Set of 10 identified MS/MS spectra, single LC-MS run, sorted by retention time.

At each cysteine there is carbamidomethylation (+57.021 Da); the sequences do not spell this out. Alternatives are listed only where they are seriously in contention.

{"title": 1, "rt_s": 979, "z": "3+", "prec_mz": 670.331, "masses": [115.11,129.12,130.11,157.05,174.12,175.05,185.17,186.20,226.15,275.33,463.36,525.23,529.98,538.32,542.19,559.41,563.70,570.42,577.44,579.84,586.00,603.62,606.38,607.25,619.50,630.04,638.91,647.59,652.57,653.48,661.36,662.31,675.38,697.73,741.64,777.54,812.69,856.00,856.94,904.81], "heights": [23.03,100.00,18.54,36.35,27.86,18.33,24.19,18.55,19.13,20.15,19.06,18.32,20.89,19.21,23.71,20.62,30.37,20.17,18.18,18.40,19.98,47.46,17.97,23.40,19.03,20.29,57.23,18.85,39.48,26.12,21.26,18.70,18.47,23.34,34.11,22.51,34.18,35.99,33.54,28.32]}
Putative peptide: NSPSAASTSSNDSKAETVKK
How sure: high
Residues the ladder does not order: N1-S2, S9-K14, A15-V18
Identified fragments:
  129.12 y1-H2O+
  174.12 a2+
  275.33 y2+
  542.19 y16+++
  647.59 y12++
  675.38 y6+
  697.73 y13++
  741.64 y14++
  812.69 y16++
  856.00 y17++
  904.81 y18++

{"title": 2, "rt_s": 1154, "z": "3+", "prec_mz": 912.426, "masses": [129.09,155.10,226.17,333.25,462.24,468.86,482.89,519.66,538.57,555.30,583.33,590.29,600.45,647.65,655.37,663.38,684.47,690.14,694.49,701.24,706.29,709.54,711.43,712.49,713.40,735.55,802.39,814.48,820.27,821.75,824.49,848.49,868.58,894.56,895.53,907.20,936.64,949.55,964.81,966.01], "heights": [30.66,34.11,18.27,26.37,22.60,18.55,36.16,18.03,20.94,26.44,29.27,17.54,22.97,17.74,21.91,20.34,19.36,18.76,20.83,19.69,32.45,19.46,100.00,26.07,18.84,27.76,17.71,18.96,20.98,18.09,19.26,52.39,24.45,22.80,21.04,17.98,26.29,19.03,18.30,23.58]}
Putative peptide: RKNLAKPGVTSTSDSEDEDDQEGEK
How sure: high
Residues the ladder does not order: R1-A5, G8-V9, T10-E18, G23-K25
Identified fragments:
  129.09 a1+ or y1-H2O+
  333.25 y3+
  462.24 y4+
  482.89 b9++
  555.30 a5+
  583.33 b5+
  590.29 y5+
  694.49 b6-NH3+
  711.43 b6+
  712.49 b6+ M+1
  820.27 y7+
  848.49 b8-NH3+
  949.55 b18-H2O++
  964.81 y18++

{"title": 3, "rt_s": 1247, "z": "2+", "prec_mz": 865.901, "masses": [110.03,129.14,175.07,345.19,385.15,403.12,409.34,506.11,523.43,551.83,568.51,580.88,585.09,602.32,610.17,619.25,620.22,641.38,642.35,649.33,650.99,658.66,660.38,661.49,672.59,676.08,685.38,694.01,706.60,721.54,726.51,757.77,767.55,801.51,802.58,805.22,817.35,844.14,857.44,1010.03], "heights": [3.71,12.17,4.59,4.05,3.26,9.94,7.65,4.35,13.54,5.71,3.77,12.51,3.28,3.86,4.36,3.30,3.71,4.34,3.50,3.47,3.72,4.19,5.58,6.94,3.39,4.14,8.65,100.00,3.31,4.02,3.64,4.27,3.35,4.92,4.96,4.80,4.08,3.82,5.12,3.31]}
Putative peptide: TKDPEDLDREEGNGR
How sure: very high
Residues the ladder does not order: T1-D3, P4-E5, L7-D8, R9-E11, G12-G14
Identified fragments:
  175.07 y1+
  345.19 b3+
  385.15 y4-H2O+
  403.12 y4+
  409.34 y7++
  523.43 y9++
  580.88 y10++
  694.01 y12++
  817.35 y7+

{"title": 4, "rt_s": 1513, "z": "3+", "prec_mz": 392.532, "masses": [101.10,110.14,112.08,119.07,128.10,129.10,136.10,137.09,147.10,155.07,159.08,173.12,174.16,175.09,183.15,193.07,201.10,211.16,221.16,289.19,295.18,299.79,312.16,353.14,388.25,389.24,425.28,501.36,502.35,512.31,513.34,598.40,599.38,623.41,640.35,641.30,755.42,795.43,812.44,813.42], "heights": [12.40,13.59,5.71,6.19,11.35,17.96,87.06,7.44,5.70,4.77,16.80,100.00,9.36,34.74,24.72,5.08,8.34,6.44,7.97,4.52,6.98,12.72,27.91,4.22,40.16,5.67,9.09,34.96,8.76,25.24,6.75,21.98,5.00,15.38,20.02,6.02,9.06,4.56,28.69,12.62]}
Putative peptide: TVYGDQSLHR
How sure: very high
Residues the ladder does not order: T1-V2
Identified fragments:
  101.10 b2++
  110.14 immonium H
  136.10 immonium Y
  173.12 a2+
  175.09 y1+
  183.15 b2-H2O+
  201.10 b2+
  211.16 b4++
  295.18 y2-NH3+
  312.16 y2+
  425.28 y3+
  501.36 b9++
  512.31 y4+
  513.34 y4+ M+1
  640.35 y5+
  641.30 y5+ M+1
  755.42 y6+
  795.43 y7-NH3+
  812.44 y7+
  813.42 y7+ M+1

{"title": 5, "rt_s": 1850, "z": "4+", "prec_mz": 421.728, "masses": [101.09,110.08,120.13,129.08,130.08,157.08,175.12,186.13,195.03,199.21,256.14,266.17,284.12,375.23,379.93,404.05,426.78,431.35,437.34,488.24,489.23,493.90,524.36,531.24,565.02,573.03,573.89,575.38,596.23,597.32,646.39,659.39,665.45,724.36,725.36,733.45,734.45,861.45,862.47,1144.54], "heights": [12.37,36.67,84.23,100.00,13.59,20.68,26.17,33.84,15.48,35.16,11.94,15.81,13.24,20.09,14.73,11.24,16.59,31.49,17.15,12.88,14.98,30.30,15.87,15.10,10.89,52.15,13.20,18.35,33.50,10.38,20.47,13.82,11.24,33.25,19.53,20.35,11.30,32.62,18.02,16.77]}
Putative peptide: IIGAGKPWHKNCFR
How sure: very high
Residues the ladder does not order: I1-G3, G5-K6, N11-F13
Identified fragments:
  110.08 immonium H
  120.13 immonium F
  157.08 y1-H2O+
  175.12 y1+
  199.21 a2+
  256.14 a3+
  266.17 b3-H2O+
  284.12 b3+
  431.35 y6++
  524.36 y7++
  573.03 y8++
  596.23 y4+
  597.32 y4+ M+1
  665.45 y10++
  724.36 y5+
  725.36 y5+ M+1
  861.45 y6+
  862.47 y6+ M+1
  1144.54 y8+

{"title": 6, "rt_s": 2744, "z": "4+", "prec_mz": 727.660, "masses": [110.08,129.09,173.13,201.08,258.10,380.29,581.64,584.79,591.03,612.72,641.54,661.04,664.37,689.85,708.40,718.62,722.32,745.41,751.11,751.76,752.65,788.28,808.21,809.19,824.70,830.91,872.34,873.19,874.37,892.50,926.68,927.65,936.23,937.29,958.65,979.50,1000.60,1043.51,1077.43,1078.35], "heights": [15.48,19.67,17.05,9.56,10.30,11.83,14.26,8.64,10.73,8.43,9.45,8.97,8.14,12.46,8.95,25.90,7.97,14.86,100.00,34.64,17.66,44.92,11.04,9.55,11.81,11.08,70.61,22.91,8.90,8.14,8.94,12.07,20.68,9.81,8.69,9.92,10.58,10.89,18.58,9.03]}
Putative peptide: EASLQEPPGKQPAAGLPGRPVSRVPQLK
How sure: high
Residues the ladder does not order: E1-A2, S3-E6, P8-G9, P12-P20, V21-K28
Identified fragments:
  129.09 y1-H2O+
  173.13 a2+
  201.08 b2+
  718.62 y21+++
  751.11 y22+++
  788.28 y15++ or b16++
  872.34 y17++
  892.50 b9-NH3+
  926.68 y8+
  936.23 y18++
  1000.60 y19++
  1077.43 y21++

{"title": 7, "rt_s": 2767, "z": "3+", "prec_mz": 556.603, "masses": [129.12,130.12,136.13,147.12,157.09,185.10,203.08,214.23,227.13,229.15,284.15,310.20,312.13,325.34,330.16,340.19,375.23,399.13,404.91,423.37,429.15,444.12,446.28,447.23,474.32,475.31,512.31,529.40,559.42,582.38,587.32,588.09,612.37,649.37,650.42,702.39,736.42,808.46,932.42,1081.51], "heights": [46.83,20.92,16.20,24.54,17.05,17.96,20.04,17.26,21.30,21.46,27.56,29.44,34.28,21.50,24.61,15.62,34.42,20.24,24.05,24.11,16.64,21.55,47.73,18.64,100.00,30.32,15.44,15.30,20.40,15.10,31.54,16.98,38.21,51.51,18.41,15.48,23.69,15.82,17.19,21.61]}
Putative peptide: RSMVLDDDSPEIYK
How sure: very high
Residues the ladder does not order: R1-M3, P10-E11
Identified fragments:
  129.12 a1+ or y1-H2O+
  136.13 immonium Y
  147.12 y1+
  227.13 b2-NH3+
  310.20 y2+
  325.34 y5++
  375.23 b3+
  423.37 y3+
  446.28 a4+
  474.32 b4+
  475.31 b4+ M+1
  587.32 b5+
  649.37 y5+
  650.42 y5+ M+1
  702.39 b6+
  736.42 y6+
  932.42 b8+
  1081.51 y9+

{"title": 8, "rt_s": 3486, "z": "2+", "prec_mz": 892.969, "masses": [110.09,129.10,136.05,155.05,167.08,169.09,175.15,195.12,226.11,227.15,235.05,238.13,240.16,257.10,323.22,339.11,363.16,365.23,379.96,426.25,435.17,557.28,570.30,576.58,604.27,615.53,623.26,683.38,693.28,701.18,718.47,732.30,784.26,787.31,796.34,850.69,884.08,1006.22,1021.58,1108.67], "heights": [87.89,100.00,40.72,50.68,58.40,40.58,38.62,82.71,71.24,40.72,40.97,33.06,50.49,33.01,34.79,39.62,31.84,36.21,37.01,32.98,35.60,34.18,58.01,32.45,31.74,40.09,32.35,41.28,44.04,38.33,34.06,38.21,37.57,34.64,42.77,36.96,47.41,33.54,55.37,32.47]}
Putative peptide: QQVSSM(+15.99)SGAPLLPQGLR
How sure: high
Residues the ladder does not order: V3-M6, G8-P10, P13-L16
Identified fragments:
  175.15 y1+
  257.10 b2+
  339.11 b3-NH3+
  570.30 y5+
  683.38 y6+
  796.34 y7+
  884.08 precursor-H2O++
  1021.58 y10+
  1108.67 y11+

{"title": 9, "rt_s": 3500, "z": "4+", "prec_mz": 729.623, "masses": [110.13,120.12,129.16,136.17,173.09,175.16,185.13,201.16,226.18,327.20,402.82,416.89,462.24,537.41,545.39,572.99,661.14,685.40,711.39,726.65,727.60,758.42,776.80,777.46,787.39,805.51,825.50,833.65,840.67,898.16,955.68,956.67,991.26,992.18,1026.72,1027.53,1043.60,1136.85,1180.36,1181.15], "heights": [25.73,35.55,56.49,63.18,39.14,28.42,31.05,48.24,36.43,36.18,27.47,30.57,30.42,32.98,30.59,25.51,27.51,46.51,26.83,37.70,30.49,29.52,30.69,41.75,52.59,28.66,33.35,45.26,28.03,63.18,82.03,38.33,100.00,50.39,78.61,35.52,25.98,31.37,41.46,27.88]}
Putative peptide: GSVTVLSGYAADEITHCIRPQDIKER
How sure: high
Residues the ladder does not order: G1-L6, G8-Y9, I14-T15, H16-D22, I23-E25
Identified fragments:
  110.13 immonium H
  136.17 immonium Y
  175.16 y1+
  327.20 b4-H2O+
  545.39 y4+
  661.14 y16+++
  726.65 y11++
  758.42 y19+++
  787.39 y20+++
  833.65 y13++
  898.16 y14++
  955.68 y15++
  991.26 y16++
  1026.72 y17++
  1136.85 y19++
  1180.36 y20++

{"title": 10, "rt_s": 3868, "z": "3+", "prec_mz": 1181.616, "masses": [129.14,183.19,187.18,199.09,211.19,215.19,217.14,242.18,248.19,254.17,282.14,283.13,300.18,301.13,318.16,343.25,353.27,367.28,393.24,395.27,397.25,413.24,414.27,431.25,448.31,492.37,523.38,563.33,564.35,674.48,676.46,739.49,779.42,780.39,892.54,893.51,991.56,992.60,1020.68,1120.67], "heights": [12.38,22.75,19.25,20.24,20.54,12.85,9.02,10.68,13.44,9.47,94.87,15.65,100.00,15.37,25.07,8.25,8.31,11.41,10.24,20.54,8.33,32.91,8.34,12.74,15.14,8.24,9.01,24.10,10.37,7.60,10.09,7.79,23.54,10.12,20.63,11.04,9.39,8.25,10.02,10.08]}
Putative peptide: DTTLQPLAPIALKESPSSQSASSLEVLSEDTVTK
How sure: high
Residues the ladder does not order: D1-T2, Q5-L24, S28-E29, T31-V32, T33-K34
Identified fragments:
  129.14 y1-H2O+
  199.09 b2-H2O+
  217.14 b2+
  248.19 y2+
  282.14 y5++
  300.18 b3-H2O+
  318.16 b3+
  413.24 b4-H2O+
  414.27 b4-H2O+ M+1
  431.25 b4+
  448.31 y4+
  563.33 y5+
  564.35 y5+ M+1
  674.48 y6-H2O+
  779.42 y7+
  780.39 y7+ M+1
  892.54 y8+
  893.51 y8+ M+1
  991.56 y9+
  1120.67 y10+

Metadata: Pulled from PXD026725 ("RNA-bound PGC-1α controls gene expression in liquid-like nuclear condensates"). Sample from Mus musculus. The study asks how the C-terminal domain of the transcriptional coactivator PGC-1α binds RNA and assembles protein complexes in muscle cells. Recombinant His-tagged PGC-1α CTD was used to pull down interacting proteins from C2C12 myotube nuclear extracts, with or without RNase treatment, against no-bait controls; TMT proteomics was also performed. Digest: trypsin. Fragment m/z values are accurate only to about 0.5.